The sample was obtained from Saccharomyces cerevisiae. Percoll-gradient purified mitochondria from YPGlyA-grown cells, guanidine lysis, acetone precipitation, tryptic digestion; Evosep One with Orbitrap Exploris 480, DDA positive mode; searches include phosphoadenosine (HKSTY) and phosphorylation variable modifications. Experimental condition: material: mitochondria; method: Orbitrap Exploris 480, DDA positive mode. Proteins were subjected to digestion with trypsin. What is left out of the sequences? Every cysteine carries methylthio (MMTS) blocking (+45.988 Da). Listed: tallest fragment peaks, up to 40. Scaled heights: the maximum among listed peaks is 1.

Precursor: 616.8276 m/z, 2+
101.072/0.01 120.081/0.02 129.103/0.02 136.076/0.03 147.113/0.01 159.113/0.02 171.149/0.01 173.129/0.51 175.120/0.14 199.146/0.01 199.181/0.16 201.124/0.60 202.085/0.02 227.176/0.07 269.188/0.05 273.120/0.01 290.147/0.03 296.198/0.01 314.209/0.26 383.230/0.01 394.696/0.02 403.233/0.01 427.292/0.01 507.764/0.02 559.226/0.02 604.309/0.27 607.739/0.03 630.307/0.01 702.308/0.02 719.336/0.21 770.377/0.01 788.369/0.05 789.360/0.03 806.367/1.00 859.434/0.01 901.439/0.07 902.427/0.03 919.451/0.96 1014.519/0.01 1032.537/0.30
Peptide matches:
1. SLILSDSNIDR, probability 99%
Chemical formula: C51H89N15O20; Precursor mass error: -0.1 ppm; Cleavages seen: 8 of 10; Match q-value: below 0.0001; From protein: Atypical kinase COQ8, mitochondrial (COQ8, P27697); Location: 110-120; Taxon: Saccharomyces cerevisiae; Precursor neutral mass: 1231.641 Da; Residues whose order the peaks leave open: S1-L2, S7-N8
Peak annotations:
175.120: y1+
290.147: y2+
403.233: y3+
604.309: y5+
719.336: y6+
806.367: y7+
919.451: y8+
1032.537: y9+
201.124: b2+
314.209: b3+
427.292: b4+
273.120: y2-NH3+
702.308: y6-NH3+
901.439: y8-H2O+
902.427: y8-NH3+
1014.519: y9-H2O+
507.764: y9-H2O++
296.198: b3-H2O+
173.129: a2+
199.181: LI-CO internal
202.085: SN internal
227.176: LI internal